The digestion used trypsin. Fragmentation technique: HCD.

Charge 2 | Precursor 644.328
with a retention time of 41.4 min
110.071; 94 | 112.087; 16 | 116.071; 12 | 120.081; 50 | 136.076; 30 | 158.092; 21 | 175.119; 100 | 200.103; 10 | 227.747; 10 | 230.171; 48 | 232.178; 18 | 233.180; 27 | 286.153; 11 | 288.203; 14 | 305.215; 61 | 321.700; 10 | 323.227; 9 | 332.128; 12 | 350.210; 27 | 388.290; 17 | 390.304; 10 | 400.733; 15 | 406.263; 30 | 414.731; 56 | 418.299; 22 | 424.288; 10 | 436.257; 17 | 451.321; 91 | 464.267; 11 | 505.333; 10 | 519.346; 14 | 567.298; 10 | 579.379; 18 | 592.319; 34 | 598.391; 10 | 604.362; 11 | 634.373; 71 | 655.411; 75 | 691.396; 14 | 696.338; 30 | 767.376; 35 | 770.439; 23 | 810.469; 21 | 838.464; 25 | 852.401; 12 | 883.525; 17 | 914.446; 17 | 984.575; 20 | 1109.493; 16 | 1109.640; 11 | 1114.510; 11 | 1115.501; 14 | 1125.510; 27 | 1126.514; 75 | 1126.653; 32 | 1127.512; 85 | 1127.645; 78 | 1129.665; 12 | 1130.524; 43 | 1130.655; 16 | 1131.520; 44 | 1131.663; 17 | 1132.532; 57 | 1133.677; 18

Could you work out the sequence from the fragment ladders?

In neutral form, the 2+ precursor at m/z 644.328 has a mass of 1286.641 Da.

The y ladder begins at 19.018 (water plus a proton) and is read from the C-terminus:
y1 175.119: +156.101 = R
y 592.319: +417.200 = an open gap
y 852.401: +260.082 = tentatively E + M, order unknown
MH+ - last y ion: 435.25 = M with the terminal +304.21

Take a proton (1.007) as the start and read the b series from the N-terminus:
b1 436.257: +435.250 = M with the terminal +304.21
b2 567.298: +131.041 = M
b3 696.338: +129.040 = E
b4 767.376: +71.038 = A
b5 914.446: +147.070 = F
Remainder from the last b ion to MH+ minus water: 355.19 = an open gap

Between the cleavages of b 914.446 and y 175.119, by the precursor mass: 199.09 = tentatively A + Q, order unknown

Putting the steps together: (+304.21)-MMEAF(199.09 Da)R. This is not a full sequence.

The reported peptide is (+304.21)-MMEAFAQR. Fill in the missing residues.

199.09 = AQ (calculated 199.096)
Whole peptide: calculated 1286.644 Da, measured 1286.641.

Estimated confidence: 99%
Peak assignments: 175.119: y1; 305.215: cleaved tag; 120.081: imm F; 767.376: b4; 592.319: y5; 696.338: b3; 158.092: y1-NH3; 436.257: b1; 914.446: b5; 112.087: imm R-NH3; 852.401: y7; 286.153: y2-NH3; 567.298: b2